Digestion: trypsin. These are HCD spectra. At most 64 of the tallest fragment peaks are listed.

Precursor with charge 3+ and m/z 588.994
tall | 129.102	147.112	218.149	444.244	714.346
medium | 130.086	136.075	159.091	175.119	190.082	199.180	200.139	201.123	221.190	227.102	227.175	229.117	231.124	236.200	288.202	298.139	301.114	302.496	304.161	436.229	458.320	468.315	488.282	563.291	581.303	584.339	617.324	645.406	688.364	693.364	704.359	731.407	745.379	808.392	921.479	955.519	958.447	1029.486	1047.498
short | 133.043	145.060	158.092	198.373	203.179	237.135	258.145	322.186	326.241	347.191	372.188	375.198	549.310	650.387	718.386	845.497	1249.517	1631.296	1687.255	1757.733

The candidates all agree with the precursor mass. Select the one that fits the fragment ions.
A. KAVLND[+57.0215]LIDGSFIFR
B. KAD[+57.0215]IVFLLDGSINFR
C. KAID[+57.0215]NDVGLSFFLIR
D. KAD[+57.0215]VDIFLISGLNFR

(B)

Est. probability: 85%
Identified fragments:
158.092: y1-NH3
175.119: y1
200.139: b2
322.186: y2
347.191: y6^2
372.188: b3
436.229: y3
549.310: y4
584.339: b5
693.364: y6
731.407: b6
808.392: y7
921.479: y8